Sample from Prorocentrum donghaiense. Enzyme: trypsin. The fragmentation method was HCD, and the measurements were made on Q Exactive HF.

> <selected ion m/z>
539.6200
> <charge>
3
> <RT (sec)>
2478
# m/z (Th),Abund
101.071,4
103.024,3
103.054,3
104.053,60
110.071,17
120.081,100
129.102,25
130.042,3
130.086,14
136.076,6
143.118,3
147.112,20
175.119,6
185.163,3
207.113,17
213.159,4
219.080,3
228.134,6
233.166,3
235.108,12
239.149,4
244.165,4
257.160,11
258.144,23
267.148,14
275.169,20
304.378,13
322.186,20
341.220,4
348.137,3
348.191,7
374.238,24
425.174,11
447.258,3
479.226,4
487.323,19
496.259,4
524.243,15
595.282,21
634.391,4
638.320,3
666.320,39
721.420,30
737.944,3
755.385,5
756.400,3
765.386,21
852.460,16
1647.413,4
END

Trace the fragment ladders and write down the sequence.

Neutral precursor mass: 1615.838 Da, from m/z 539.6200 at charge 3+.

In the y series, reading runs from the C-terminus and begins at water plus a proton (19.018):
y1 147.112: +128.094 = K
y2 275.169: +128.057 = Q
y3 374.238: +99.069 = V
y4 487.323: +113.085 = L/I
y5 634.391: +147.068 = F
y6 721.420: +87.029 = S
y7 852.460: +131.040 = M
From the last y ion to the whole peptide (MH+): 764.39 = a gap (residues unknown)

Beginning at a proton (1.007), read the b ions from the N-terminus:
b? 425.174: +424.167 = a gap (residues unknown)
b? 524.243: +99.069 = V
b? 595.282: +71.039 = A
b? 666.320: +71.038 = A
b? 765.386: +99.066 = V

These steps get as far as [424.167]VAAVMSFLVQK, leaving the gaps open. Leu and Ile weigh the same, so both are written L.

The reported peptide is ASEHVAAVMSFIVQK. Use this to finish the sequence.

424.167 = ASEH (calculated 424.171)
Its calculated mass is 1615.839 Da, and the precursor gives 1615.838.

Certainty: 99%
Peak assignments:
  101.071 immonium Q
  104.053 immonium M
  110.071 immonium H
  120.081 immonium F
  129.102 y(1)-H2O
  130.086 y(1)-NH3
  147.112 y(1)
  185.163 internal IV-CO
  207.113 internal SF-CO
  213.159 internal IV
  219.080 internal MS
  228.134 internal VQ
  235.108 internal SF
  244.165 y(4)²⁺
  257.160 y(2)-H2O
  258.144 y(2)-NH3
  275.169 y(2)
  341.220 internal IVQ
  348.191 internal SFI
  374.238 y(3)
  425.174 b(4)
  447.258 internal SFIV
  487.323 y(4)
  524.243 b(5)
  595.282 b(6)
  634.391 y(5)
  638.320 a(7)
  666.320 b(7)
  721.420 y(6)
  765.386 b(8)
  852.460 y(7)